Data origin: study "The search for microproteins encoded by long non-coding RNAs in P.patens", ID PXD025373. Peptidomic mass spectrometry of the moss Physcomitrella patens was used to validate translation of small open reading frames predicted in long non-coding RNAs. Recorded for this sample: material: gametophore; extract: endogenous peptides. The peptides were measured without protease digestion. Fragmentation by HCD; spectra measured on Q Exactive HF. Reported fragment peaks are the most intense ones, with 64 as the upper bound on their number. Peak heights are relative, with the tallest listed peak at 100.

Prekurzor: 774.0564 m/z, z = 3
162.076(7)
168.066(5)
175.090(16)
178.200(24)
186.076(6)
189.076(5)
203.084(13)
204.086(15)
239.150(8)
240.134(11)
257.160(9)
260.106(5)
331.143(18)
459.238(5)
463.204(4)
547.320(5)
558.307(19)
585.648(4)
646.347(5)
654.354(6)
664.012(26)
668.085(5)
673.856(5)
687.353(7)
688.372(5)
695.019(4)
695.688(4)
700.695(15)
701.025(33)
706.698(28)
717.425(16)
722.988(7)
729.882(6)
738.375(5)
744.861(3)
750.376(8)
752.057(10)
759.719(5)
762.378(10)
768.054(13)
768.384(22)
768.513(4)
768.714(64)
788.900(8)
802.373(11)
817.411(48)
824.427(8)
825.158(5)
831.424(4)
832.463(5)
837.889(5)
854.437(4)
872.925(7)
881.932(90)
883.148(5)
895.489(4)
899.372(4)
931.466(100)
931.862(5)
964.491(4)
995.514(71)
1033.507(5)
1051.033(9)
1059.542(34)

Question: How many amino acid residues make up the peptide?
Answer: Peptide length = 21 residues.

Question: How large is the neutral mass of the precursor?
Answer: Take the m/z, subtract 1.00728, multiply what remains by 3, and you get 2319.147 Da.

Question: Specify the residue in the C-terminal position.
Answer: R (arginine).

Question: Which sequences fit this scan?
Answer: AMQKVEGTERETQDAVTTGIR
Conf.: secure
Other possibilities: none

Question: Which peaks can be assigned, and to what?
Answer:
175.090,a2
203.084,b2
257.160,internal QK
260.106,internal MQ
331.143,b3
459.238,b4
547.320,y5
558.307,b5
664.012,y18^3+
673.856,y12^2+
687.353,b6
706.698,y19^3+
717.425,y7
738.375,y13^2+
744.861,b13^2+
750.376,y20^3+
768.054,p-18^3+
768.384,p-17^3+
788.900,y14^2+
802.373,b14^2+
817.411,y15^2+
837.889,b15^2+
872.925,y16-18^2+
881.932,y16^2+
931.466,y17^2+
995.514,y18^2+
1051.033,y19-17^2+
1059.542,y19^2+